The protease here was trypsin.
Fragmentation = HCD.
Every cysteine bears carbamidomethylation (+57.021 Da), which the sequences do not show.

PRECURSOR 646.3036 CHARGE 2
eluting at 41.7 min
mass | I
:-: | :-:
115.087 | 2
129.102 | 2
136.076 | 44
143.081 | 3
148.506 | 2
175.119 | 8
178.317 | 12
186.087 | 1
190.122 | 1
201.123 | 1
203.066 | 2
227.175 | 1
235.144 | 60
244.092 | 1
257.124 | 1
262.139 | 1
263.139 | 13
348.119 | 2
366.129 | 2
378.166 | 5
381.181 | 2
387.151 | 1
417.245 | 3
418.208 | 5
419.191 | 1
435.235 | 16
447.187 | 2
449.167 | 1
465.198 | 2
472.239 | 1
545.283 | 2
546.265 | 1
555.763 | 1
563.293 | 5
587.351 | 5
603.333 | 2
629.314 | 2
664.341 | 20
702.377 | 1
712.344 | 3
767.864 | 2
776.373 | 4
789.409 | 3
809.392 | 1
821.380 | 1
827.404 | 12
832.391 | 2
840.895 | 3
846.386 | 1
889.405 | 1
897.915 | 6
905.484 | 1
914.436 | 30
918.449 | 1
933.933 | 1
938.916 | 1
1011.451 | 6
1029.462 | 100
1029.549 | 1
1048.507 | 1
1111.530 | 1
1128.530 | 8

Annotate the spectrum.
y1 175.119; y3 435.235; y4 563.293; y5 664.341; y6 827.404; y7 914.436; y8 1029.462; y9 1128.530; b2 263.139; b3 378.166; b4 465.198; y3-NH3 418.208; y4-H2O 545.283; y4-NH3 546.265; y6-H2O 809.392; y8-H2O 1011.451; y9-H2O^2 555.763; b4-H2O 447.187; a2 235.144; int DS 203.066; int DSY-H2O 348.119; int DSY 366.129; immonium Y 136.076

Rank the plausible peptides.
YVDSYTQPYR (confidence 0.99)

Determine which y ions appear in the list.
y1, y3, y4, y5, y6, y7, y8 and y9.

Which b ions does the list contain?
b2, b3 and b4.